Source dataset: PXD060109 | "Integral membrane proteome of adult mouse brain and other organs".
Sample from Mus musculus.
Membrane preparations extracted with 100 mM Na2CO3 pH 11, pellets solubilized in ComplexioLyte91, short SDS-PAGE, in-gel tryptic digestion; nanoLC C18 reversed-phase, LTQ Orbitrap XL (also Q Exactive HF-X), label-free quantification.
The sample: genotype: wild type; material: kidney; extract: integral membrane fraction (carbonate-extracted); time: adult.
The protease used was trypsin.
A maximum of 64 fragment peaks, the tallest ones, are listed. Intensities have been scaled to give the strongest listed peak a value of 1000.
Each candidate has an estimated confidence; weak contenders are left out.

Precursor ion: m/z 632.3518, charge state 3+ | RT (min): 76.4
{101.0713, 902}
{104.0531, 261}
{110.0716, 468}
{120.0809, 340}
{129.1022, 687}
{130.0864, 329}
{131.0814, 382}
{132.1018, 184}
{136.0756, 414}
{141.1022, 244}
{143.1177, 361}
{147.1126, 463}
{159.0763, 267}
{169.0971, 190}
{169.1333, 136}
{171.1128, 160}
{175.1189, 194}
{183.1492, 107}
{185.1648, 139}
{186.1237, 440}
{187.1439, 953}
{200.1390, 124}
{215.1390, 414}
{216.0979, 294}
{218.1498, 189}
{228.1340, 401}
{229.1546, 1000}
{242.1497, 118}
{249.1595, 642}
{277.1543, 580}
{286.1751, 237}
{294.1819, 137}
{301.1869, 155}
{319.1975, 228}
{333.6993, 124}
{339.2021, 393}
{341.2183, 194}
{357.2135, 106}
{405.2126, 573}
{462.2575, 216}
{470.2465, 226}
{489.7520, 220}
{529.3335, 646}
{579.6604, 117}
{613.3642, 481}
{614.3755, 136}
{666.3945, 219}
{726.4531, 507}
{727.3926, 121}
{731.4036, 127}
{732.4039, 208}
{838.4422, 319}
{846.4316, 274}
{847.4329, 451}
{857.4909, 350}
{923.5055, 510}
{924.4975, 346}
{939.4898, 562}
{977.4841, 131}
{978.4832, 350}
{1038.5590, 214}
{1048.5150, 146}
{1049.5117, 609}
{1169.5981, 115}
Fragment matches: y1+ +K 147.11 | y2+ +A 218.15 | y3+ +T 319.20 | y5+ +PI 529.33 | y6+ +H 666.39 | y6++ 333.70 | y8+ +GD 838.44 | y9+ +T 939.49 | y9++ 470.25 | y10+ +V 1038.56 | y11+ +M 1169.60 | y16+++ 579.66 | b2+ +SA 159.08 | b3+ +G 216.10 | b6+ +IK(cam)V 613.36 | b7+ +I 726.45 | b8+ +M 857.49 | y1-H2O+ 129.10 | y1-NH3+ 130.09 | y2-H2O+ 200.14 | y3-H2O+ 301.19 | a2+ 131.08 | AGI internal 242.15 | ITA internal 286.18 | imm. M 104.05 | imm. H 110.07
Hits:
- SAGIK(cam)VIMVTGDHPITAK (70%)
Neutral mass: 1894.034 Da